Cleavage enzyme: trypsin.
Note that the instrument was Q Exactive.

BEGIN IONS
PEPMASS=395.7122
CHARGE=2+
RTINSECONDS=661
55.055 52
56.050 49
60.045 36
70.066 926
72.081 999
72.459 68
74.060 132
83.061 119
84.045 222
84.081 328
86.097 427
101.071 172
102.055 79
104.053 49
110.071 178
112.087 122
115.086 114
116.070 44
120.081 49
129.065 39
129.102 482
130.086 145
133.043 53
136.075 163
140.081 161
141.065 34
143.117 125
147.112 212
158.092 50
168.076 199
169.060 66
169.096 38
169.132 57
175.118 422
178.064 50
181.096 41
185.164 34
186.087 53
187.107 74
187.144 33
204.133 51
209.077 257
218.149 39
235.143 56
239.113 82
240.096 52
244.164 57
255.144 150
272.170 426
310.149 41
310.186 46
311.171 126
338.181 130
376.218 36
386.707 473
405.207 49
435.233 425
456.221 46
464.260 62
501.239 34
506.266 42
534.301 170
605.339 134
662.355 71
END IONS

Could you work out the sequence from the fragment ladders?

The precursor's neutral mass is 789.410 Da, given m/z 395.7122 and charge 2+.

y ladder (C-terminus first), start = water + proton (19.018):
y1 175.118: +156.100 = R
y2 272.170: +97.052 = P
y3 435.233: +163.063 = Y
y4 534.301: +99.068 = V
y5 605.339: +71.038 = A
y6 662.355: +57.016 = G
MH+ exceeds the last y ion by 128.06, corresponding to Q

The peptide QGAVYPR is the match, with a theoretical mass of 789.413 Da.

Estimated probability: 0.99
Fragment matches:
70.066,imm. P
72.081,imm. V
84.045,imm. Q-NH3
101.071,a1
112.087,imm. R-NH3
129.065,internal-GA
136.075,imm. Y
158.092,a2
168.076,b2-H2O
169.060,b2-NH3
175.118,y1
186.087,b2
239.113,b3-H2O
240.096,b3-NH3
255.144,y2-NH3
272.170,y2
338.181,b4-H2O
386.707,p-H2O++
435.233,y3
501.239,b5-H2O
534.301,y4
605.339,y5
662.355,y6